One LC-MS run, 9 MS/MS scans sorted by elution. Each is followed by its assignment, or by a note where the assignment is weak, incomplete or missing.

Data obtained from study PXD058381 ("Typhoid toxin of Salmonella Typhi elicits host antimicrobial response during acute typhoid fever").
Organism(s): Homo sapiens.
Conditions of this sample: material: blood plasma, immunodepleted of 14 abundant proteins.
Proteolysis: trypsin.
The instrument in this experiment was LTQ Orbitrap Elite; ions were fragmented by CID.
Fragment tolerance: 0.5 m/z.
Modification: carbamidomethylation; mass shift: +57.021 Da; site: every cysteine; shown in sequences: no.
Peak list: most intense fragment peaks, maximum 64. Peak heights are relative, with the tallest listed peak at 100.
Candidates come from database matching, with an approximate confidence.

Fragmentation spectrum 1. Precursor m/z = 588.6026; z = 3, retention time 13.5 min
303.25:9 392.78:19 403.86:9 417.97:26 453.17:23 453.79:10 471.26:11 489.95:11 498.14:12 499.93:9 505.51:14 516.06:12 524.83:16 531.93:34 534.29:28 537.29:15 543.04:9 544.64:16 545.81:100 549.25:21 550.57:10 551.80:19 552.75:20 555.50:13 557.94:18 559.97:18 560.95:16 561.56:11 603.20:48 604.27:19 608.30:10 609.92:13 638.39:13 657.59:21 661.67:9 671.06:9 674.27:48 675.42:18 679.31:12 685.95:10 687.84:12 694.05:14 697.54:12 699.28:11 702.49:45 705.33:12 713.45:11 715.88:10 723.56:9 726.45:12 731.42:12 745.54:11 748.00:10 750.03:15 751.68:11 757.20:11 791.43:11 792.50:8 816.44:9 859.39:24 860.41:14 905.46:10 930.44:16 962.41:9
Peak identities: y3 = 303.25; y6 = 603.20; y7 = 674.27; y9 = 859.39; y10 = 930.44; y13++ = 638.39; y15++ = 702.49; b9 = 905.46; b9++ = 453.17; b10 = 962.41; b11++ = 545.81; b13++ = 609.92; b15++ = 731.42; b4 or b8++ = 417.97; y6 M+1 = 604.27; y7 M+1 = 675.42; y9 M+1 = 860.41
What it could be:
#1 [Formyl]-FGQGAHHAAGQAGNEAGR | medium, 75%

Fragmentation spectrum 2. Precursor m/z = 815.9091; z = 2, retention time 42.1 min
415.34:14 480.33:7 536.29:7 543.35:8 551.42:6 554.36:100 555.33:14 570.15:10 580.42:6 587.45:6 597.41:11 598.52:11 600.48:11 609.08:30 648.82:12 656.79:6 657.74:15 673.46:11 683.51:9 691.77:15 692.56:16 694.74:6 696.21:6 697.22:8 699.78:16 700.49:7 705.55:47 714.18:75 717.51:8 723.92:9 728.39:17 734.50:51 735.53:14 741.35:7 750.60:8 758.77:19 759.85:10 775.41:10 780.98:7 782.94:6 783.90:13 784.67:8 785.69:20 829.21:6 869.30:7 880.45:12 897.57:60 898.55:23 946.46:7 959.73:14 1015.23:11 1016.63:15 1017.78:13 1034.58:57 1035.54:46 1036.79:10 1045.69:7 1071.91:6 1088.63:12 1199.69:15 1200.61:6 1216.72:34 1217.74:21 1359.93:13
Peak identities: y3 = 415.34; y4 = 543.35; y7 = 897.57; y8 = 1034.58; y11 = 1359.93; y12++ = 758.77; b5 = 597.41; b6 = 734.50; b8 = 959.73; b8++ = 480.33; b9 = 1088.63; b10 = 1216.72; b10++ = 609.08; b12++ = 714.18; y8-H2O = 1016.63; y9-H2O++ = 587.45; b5-NH3 = 580.42; b6-NH3 = 717.51; b10-NH3 = 1199.69; b6 M+1 = 735.53; y7 M+1 = 898.55; y8 M+1 = 1035.54; b10-NH3 M+1 = 1200.61; b10 M+1 = 1217.74
What it could be:
#1 DRPAR[Deamidated]HPQEQPLW | fairly high, 85%
Precursor mass error: +1.5 ppm
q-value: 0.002

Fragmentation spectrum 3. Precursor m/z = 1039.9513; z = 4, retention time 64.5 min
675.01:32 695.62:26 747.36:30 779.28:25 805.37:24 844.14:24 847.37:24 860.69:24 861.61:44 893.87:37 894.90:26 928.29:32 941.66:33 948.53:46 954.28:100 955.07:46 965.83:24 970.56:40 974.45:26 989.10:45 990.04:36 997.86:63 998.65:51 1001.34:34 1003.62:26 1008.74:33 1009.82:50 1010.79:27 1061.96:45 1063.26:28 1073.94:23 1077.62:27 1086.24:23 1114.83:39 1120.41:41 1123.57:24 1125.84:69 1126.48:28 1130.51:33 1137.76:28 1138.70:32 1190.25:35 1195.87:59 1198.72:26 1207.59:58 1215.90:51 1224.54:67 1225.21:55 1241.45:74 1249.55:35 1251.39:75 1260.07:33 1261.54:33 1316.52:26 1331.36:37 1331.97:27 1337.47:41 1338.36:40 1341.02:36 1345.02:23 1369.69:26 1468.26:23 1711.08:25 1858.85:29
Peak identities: y6 = 747.36; y8 = 861.61; y9 = 948.53; y11 = 1120.41; y18++ = 954.28; y21++ = 1138.70; y22++ = 1195.87; y23++ = 1224.54; y24++ = 1260.07; y25+++ = 893.87; b16++ = 941.66; b18++ = 1061.96; b19++ = 1126.48; b25+++ = 970.56; b31+++ = 1137.76; b34+++ = 1241.45
What it could be:
#1 QLYDHM[Oxidation]IDDSMICAGN[Deamidated]LQKPGQDTCQGDSGGPLTCEK | medium, 75%
#2 QLYDHM[Oxidation]IDDSMICAGNLQKPGQDTCQGDSGGPLTCEK selected as M+1 | very low, 5%

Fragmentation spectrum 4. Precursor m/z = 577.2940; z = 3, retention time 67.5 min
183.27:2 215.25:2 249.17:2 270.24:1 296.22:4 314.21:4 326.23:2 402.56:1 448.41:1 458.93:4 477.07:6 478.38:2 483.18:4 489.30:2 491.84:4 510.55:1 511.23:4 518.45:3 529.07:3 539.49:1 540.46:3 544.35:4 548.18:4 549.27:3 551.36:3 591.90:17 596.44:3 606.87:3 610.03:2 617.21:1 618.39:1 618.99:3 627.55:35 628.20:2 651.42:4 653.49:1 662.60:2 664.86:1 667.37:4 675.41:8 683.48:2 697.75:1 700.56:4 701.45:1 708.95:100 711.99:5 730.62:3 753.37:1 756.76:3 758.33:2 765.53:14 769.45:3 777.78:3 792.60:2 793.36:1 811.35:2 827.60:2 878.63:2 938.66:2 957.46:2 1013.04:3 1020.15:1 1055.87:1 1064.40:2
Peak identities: y5 = 675.41; y8++ = 491.84; y10++ = 591.90; y11++ = 627.55; y12++ = 708.95; y13++ = 765.53; b3 = 314.21; b4 = 477.07; b5 = 548.18; b14++ = 792.60; b3-H2O = 296.22
What it could be:
#1 [Formyl]-ATLYALSHAVNNYHK | medium, 80%
#2 AT[Formyl]LYALSHAVNNYHK | very low, 5%

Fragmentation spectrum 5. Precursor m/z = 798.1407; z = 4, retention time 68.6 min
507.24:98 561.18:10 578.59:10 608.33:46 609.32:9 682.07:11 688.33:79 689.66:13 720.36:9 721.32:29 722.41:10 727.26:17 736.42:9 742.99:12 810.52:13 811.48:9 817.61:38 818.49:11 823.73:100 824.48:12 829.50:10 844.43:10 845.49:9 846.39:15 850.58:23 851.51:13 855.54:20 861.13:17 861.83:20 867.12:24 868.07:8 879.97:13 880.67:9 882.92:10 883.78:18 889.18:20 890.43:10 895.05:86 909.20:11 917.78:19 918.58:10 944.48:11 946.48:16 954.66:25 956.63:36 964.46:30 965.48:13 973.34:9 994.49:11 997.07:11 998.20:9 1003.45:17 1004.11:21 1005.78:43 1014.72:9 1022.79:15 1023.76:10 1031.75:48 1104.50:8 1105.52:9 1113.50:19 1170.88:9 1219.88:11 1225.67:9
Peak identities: y4 = 507.24; y5 = 608.33; y6 = 721.32; y8 = 964.46; b7 = 844.43; b14++ = 810.52; b15++ = 867.12; b19++ = 1031.75; b19+++ = 688.33; b20++ = 1113.50; b22+++ = 823.73; b24+++ = 895.05; b18++ or y18-H2O++ = 1003.45; y5 M+1 = 609.32; y6 M+1 = 722.41; y8 M+1 = 965.48
What it could be:
#1 RPSCDIDKPPPNIELTGN[Deamidated]GYNELTGQFR | low, 50%
#2 RPSCDIDKPPPN[Deamidated]IELTGNGYNELTGQFR | very low, 20%
#3 RPSCDIDKPPPNIELTGNGYNELTGQFR selected as M+1 | very low, 15%

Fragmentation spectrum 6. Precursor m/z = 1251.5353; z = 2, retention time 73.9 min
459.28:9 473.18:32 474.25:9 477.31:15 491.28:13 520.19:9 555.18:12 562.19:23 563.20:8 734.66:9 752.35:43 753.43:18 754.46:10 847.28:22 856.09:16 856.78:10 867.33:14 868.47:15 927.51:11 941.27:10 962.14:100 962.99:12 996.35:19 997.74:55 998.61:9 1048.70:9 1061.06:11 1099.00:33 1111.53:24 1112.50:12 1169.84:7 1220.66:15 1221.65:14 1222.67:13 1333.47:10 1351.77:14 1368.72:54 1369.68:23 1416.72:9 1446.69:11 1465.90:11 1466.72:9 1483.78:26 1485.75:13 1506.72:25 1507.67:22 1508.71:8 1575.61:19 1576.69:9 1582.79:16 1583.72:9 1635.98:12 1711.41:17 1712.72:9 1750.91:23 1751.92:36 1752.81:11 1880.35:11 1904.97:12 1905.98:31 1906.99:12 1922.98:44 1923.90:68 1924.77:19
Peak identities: y4 = 477.31; y6 = 752.35; y7 = 867.33; y8 = 996.35; y9 = 1111.53; y11 = 1368.72; y12 = 1483.78; y13 = 1582.79; y14++ = 856.09; y16 = 1922.98; y16++ = 962.14; y17++ = 997.74; b13 = 1506.72; b14 = 1635.98; b15 = 1750.91; y4-H2O = 459.28; y16-H2O = 1904.97; y16-NH3 = 1905.98; b4-H2O = 491.28; b5-H2O = 562.19; b20-H2O++ = 1169.84; b5-H2O M+1 = 563.20; y6 M+1 = 753.43; y9 M+1 = 1112.50; y11 M+1 = 1369.68; b13 M+1 = 1507.67; y13 M+1 = 1583.72; y16-NH3 M+1 = 1906.99
What it could be:
#1 MFTT[Formyl]APDQVDKEDEDFQESNK | very low, 30%
#2 [Formyl]-MFTTAPDQVDKEDEDFQESNK | very low, 30%
#3 MFT[Formyl]TAPDQVDKEDEDFQESNK | very low, 25%

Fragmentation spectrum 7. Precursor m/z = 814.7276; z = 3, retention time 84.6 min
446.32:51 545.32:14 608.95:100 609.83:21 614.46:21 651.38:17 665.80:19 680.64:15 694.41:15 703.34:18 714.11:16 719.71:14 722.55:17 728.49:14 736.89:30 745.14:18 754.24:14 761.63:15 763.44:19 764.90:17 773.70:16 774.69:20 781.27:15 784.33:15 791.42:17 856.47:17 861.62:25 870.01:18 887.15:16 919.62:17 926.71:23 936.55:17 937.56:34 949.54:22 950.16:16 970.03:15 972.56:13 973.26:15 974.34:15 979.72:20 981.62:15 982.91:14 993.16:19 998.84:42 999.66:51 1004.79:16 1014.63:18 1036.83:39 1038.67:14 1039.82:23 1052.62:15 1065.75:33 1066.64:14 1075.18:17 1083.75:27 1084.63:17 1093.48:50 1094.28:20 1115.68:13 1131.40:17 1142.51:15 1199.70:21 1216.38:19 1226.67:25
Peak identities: y4 = 446.32; y5 = 545.32; y7 = 791.42; y8 = 919.62; y11++ = 608.95; y13++ = 722.55; b11 = 1226.67; b17++ = 949.54; b18++ = 998.84
What it could be:
#1 FSDASYQSINIPVTQN[Deamidated]MVPSSR | medium, 65%

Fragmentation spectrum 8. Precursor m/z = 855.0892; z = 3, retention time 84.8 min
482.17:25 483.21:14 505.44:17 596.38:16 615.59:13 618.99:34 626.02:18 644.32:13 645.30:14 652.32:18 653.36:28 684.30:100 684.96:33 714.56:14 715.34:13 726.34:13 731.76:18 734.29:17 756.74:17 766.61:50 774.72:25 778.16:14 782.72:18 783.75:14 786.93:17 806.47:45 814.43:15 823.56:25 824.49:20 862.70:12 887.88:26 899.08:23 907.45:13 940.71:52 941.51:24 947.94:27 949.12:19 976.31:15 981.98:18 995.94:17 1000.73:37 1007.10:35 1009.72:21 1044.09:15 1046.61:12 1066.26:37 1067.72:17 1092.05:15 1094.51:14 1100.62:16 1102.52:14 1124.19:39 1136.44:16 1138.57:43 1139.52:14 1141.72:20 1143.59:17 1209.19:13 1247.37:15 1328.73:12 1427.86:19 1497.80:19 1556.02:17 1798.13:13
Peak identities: y6 = 653.36; y7 = 766.61; y8 = 823.56; y9 = 1009.72; y9++ = 505.44; y12++ = 618.99; y14++ = 756.74; y18++ = 940.71; y19++ = 976.31; y22+++ = 774.72; b14 = 1497.80; b15++ = 778.16; y8-NH3 = 806.47; b5-NH3 = 596.38; b6 or y20+++ = 684.30
What it could be:
#1 [Formyl]-VDRDVAPGTLCDVAGWGIVNHAGR | very low, 35%

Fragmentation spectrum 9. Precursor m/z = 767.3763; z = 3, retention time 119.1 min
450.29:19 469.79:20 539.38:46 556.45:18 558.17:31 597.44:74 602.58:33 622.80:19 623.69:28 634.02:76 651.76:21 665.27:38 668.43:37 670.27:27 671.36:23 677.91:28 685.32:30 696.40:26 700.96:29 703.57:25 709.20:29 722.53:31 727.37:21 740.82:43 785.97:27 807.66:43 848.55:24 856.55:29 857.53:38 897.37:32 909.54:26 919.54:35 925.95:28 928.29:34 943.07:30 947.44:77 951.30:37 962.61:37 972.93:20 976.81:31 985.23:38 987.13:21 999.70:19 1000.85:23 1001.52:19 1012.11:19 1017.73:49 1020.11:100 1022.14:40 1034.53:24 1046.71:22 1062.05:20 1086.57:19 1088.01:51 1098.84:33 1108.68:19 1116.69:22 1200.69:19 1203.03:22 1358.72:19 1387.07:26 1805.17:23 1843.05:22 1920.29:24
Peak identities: y4 = 450.29; y5 = 597.44; y6 = 668.43; y8 = 856.55; y12++ = 634.02; y15++ = 807.66; b8 = 947.44; b9 = 1034.53; b11++ = 622.80; b17++ = 925.95; b6-NH3 = 670.27
What it could be:
#1 NDN[Deamidated]DNIFLSPLSISTAFAMTK | very low, 35%
#2 NDNDN[Deamidated]IFLSPLSISTAFAMTK | very low, 30%
#3 N[Deamidated]DNDNIFLSPLSISTAFAMTK | very low, 20%